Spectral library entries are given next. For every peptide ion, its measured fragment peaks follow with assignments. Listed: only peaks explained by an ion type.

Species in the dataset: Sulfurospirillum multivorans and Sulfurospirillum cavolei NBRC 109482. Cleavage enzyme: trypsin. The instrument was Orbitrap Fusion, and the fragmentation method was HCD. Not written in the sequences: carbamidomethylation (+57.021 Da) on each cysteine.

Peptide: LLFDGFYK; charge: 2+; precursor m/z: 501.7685
{120.081, 188} "imm F"
{129.102, 110} "y1-H2O"
{130.086, 46} "y1-NH3"
{136.076, 111} "imm Y"
{147.113, 94} "y1"
{177.102, 15} "GF-CO internal"
{199.180, 888} "a2"
{205.097, 14} "GF internal"
{227.175, 211} "b2"
{233.165, 31} "LF-CO internal"
{235.108, 16} "FD-CO internal"
{261.160, 13} "LF internal"
{263.103, 44} "FD internal"
{283.144, 13} "FY-CO internal"
{292.165, 46} "y2-H2O"
{310.176, 313} "y2"
{311.139, 11} "FY internal"
{320.124, 196} "FDG internal"
{368.160, 17} "GFY internal"
{388.684, 10} "y6^2"
{433.208, 23} "LFDG internal"
{457.245, 47} "y3"
{467.193, 82} "FDGF internal"
{483.188, 35} "DGFY internal"
{514.266, 310} "y4"
{611.282, 11} "y5-H2O"
{629.294, 219} "y5"
{758.352, 36} "y6-H2O"
{776.362, 1000} "y6"
{889.446, 272} "y7"
Est. probability: 99%